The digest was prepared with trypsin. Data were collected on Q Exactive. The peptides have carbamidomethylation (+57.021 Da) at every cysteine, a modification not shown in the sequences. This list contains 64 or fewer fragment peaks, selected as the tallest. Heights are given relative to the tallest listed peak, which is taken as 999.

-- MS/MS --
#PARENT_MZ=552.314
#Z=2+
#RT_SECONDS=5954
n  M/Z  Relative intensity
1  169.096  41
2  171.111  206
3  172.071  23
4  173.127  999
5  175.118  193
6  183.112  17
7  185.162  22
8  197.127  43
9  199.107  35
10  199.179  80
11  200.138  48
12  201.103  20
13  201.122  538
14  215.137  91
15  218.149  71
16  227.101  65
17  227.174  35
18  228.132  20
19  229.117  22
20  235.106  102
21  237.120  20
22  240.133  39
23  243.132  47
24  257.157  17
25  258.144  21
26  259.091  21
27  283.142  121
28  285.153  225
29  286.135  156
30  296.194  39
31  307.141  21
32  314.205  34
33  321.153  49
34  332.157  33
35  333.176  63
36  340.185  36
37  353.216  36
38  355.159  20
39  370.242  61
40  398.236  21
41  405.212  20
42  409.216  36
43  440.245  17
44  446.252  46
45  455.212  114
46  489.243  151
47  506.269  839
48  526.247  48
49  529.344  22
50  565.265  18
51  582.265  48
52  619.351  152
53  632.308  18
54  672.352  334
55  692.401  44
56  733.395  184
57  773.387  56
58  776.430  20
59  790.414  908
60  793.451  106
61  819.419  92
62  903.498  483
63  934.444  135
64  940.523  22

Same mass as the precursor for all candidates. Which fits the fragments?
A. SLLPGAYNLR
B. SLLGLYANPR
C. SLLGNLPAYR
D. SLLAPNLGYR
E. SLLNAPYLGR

Candidate C, SLLGNLPAYR. b and y ion matches: 5 for A, 6 for B, 9 for C, 5 for D and 5 for E.

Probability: 99%
Peaks accounted for:
  173.127 a2
  790.414 y7
  506.269 y4
  201.122 b2
  903.498 y8
  285.153 int LGN
  171.111 int LG
  175.118 y1
  733.395 y6
  619.351 y5
  489.243 y4-NH3
  235.106 int AY
  199.179 int LL-CO
  773.387 y7-NH3
  321.153 y2-NH3
  200.138 int NL-CO
  169.096 int PA
  296.194 b3-H2O
  353.216 b4-H2O
  409.216 y3
  227.174 int LL
  314.205 b3
  332.157 int PAY
  172.071 int GN
  398.236 int LLGN
  228.132 int NL
  183.112 b2-H2O